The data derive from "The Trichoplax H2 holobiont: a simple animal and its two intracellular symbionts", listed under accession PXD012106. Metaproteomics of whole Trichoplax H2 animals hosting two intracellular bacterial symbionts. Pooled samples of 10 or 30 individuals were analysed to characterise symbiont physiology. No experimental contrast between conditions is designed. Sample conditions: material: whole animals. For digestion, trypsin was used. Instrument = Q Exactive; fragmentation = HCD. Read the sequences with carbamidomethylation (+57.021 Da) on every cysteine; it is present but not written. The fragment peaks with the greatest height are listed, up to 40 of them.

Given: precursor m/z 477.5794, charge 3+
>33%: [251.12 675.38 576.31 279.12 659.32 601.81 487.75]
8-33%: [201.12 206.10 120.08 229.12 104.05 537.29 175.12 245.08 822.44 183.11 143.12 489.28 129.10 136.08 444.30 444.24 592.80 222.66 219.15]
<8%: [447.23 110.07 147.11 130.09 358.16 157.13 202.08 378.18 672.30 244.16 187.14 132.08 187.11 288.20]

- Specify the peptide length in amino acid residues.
  13 amino acid residues.

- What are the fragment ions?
  175.12 is y1+ | 201.12 is a2+ | 222.66 is y3++ | 229.12 is b2+ | 288.20 is y2+ | 358.16 is b3+ | 444.24 is y8++ | 444.30 is y3+ | 487.75 is y9++ | 537.29 is y10++ | 592.80 is y11-H2O++ | 601.81 is y11++ | 659.32 is y12++

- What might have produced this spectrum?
  IDEVSGAAEDRLR, 99%

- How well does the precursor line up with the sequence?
  Referenced to the computed m/z of 477.5793, the error is +0.2 ppm.

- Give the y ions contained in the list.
  y1, y2, y3, y8, y9, y10, y11 and y12.

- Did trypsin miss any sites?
  Count: 1. Location: after R11.

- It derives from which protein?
  Thioredoxin (TRIADDRAFT_64378, B3SC05, Trichoplax adhaerens), residues 88 to 100.